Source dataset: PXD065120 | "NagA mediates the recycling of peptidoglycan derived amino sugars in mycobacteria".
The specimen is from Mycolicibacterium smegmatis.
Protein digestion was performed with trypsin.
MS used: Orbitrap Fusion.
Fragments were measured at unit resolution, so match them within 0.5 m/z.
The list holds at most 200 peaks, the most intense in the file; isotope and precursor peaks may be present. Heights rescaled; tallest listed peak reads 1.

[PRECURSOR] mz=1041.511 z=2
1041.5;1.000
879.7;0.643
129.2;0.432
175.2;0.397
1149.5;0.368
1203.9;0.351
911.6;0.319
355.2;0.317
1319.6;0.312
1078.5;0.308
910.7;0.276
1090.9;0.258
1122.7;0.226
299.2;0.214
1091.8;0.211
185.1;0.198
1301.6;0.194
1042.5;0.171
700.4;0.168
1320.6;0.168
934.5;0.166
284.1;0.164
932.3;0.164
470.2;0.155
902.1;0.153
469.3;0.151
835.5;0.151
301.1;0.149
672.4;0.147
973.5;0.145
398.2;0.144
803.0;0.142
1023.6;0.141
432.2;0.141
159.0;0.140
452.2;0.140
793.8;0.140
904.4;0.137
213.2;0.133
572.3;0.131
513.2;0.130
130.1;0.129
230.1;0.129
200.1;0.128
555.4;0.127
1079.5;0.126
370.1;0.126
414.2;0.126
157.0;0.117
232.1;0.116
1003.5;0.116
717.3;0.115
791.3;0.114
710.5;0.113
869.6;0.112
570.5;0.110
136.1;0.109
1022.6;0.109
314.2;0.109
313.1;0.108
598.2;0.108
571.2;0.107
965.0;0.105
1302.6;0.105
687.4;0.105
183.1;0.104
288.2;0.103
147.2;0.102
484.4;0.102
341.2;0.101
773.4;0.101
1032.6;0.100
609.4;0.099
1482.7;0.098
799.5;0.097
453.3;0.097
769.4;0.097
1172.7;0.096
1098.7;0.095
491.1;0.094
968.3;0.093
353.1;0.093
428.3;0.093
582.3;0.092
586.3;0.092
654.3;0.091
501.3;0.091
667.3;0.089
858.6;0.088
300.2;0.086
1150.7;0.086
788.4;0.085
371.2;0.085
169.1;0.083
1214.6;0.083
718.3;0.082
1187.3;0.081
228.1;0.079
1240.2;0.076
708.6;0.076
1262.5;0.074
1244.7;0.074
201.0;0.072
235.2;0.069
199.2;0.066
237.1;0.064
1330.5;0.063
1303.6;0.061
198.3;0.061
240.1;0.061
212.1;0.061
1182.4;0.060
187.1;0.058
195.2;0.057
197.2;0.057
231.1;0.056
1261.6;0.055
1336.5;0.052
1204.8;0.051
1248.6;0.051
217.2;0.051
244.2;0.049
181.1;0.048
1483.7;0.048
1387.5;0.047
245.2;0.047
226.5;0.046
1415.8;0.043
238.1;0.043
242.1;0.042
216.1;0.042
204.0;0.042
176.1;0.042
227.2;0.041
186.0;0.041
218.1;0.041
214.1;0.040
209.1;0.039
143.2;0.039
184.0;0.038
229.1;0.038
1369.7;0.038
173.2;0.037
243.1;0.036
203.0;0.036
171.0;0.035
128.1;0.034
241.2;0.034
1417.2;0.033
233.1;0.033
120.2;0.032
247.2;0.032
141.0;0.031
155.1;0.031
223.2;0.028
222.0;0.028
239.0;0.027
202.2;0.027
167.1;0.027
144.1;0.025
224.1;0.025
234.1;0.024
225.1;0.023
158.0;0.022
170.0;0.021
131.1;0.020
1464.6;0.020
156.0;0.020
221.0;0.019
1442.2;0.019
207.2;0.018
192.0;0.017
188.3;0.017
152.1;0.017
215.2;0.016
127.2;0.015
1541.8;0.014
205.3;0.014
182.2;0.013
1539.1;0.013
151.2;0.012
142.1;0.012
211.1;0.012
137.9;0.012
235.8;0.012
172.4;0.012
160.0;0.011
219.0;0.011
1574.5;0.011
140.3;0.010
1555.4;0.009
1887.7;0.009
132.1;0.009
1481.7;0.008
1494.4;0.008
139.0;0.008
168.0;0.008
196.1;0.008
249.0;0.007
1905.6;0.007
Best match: IANDSVYGLAGSVYTTDHAK
P(correct): 0.99
Other candidates: nothing close
Modifications: none | Calculated monoisotopic mass: 2081.0065 Da | Backbone bonds with an ion: 15 of 19 | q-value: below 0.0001
Ion assignments: 129.2 (y1-H2O), 136.1 (immonium Y), 147.2 (y1), 157.0 (a2), 167.1 (b2-H2O), 185.1 (b2), 200.1 (y2-H2O), 299.2 (b3), 355.2 (y3), 414.2 (b4), 470.2 (y4), 501.3 (b5), 571.2 (y5), 572.3 (a6), 582.3 (b6-H2O), 654.3 (y6-H2O), 672.4 (y6), 791.3 (y15++), 934.5 (y8), 1032.6 (precursor-H2O++), 1078.5 (y10), 1079.5 (y10 isotope), 1149.5 (y11), 1244.7 (y12-H2O), 1262.5 (y12), 1319.6 (y13), 1320.6 (y13 isotope), 1464.6 (y14-H2O), 1482.7 (y14)